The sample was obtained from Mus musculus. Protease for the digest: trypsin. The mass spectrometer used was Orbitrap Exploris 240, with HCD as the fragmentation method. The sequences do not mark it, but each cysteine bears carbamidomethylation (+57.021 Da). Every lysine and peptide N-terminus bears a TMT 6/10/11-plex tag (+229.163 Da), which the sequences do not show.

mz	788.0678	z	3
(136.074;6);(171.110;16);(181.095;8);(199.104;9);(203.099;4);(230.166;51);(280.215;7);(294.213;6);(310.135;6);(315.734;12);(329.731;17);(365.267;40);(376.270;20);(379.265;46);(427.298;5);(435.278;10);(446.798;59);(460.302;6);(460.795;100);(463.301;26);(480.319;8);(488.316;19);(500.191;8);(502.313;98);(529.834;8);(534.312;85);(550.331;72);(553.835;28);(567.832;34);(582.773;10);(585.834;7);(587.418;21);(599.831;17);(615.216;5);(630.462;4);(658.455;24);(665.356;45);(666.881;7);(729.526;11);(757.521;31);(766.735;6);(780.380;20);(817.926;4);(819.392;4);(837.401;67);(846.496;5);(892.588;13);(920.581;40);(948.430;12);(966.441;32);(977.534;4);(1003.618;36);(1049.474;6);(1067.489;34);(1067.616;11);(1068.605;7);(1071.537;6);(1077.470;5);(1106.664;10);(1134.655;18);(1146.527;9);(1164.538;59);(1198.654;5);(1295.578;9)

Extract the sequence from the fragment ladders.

Since the precursor at m/z 788.0678 has charge 3+, its neutral mass is 2361.182 Da.

y ladder, starting at 19.018 for water plus a proton, read from the C-terminus:
y1 376.270: +357.252 = K(+229.16)
y2 463.301: +87.031 = S
y3 550.331: +87.030 = S
y4 665.356: +115.025 = D
y5 780.380: +115.024 = D
y6 837.401: +57.021 = G
y7 966.441: +129.040 = E
y8 1067.489: +101.048 = T
y9 1164.538: +97.049 = P
y10 1295.578: +131.040 = M
Gap from the last y ion to MH+: 1066.61 = residues not identified by this step

The b ladder begins at 1.007 (a proton) and is read from the N-terminus:
b1 587.418: +586.411 = K(+229.16) with the terminal +229.16
b2 658.455: +71.037 = A
b3 757.521: +99.066 = V
b4 920.581: +163.060 = Y
b5 1067.616: +147.035 = M(+15.99)
b6 1198.654: +131.038 = M

Answer: the peptide is KAVYM(+15.99)MPTEGDDSSK, with calculated mass 2361.216 Da.

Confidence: almost certain, 99%
Fragment assignments: 136.074 -> imm Y; 171.110 -> internal AV; 181.095 -> internal PT-H2O; 199.104 -> internal PT; 230.166 -> whole tag; 294.213 -> b1++; 329.731 -> b2++; 376.270 -> y1; 379.265 -> b3++; 460.795 -> b4++; 463.301 -> y2; 500.191 -> internal PTEGD; 534.312 -> b5++; 550.331 -> y3; 582.773 -> y9++; 587.418 -> b1; 599.831 -> b6++; 615.216 -> internal PTEGDD; 630.462 -> a2; 658.455 -> b2; 665.356 -> y4; 729.526 -> a3; 757.521 -> b3; 766.735 -> precursor-CH4SO+++; 780.380 -> y5; 819.392 -> y6-H2O; 837.401 -> y6; 892.588 -> a4; 920.581 -> b4; 948.430 -> y7-H2O; 966.441 -> y7; 1003.618 -> b5-CH4SO; 1049.474 -> y8-H2O; 1067.489 -> y8; 1067.616 -> b5; 1134.655 -> b6-CH4SO; 1146.527 -> y9-H2O; 1164.538 -> y9; 1198.654 -> b6; 1295.578 -> y10